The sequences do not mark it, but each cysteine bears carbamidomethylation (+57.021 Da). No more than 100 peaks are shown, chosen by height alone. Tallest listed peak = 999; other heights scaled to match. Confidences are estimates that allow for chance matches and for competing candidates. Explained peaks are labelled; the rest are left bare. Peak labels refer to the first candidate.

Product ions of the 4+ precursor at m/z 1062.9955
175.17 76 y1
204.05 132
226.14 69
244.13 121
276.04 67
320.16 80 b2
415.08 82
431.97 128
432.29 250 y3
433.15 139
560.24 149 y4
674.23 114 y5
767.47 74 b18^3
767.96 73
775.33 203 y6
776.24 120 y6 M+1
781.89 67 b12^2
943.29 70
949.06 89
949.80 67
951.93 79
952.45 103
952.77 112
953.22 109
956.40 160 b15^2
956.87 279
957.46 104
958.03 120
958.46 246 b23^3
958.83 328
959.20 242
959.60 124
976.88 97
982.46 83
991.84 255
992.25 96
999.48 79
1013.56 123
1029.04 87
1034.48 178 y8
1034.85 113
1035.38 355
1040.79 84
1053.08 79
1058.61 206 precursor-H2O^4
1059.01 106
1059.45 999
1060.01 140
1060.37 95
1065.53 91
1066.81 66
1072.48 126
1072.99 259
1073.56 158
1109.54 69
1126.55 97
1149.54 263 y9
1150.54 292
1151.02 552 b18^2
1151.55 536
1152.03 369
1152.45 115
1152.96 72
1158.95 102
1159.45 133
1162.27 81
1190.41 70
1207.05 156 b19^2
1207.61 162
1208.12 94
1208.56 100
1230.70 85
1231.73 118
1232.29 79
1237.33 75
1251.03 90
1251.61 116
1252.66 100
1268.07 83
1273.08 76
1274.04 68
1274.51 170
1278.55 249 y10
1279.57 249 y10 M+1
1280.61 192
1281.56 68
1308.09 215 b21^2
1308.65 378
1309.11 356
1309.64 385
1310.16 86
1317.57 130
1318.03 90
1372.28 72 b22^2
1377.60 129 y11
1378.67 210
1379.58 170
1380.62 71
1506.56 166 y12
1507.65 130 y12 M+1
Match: YRHTYLLRPSQFYGELCDLSDKEVEDCVTNQPCR (99%)
Mods: only the fixed ones; Chemical formula: C182H278N52O60S3; Theoretical neutral mass: 4247.9463 Da; Mass error: +1.6 ppm; Explained intensity: 26%; Backbone bonds with an ion: 16 of 33; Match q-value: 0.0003; Protein match: Complement component C8 beta chain (C8b, Q8BH35); Protein positions: 83-116; Protein's organism: Mus musculus

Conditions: The sample analysed here came from Mus musculus. For digestion, trypsin was used. Fragment tolerance: 0.5 m/z.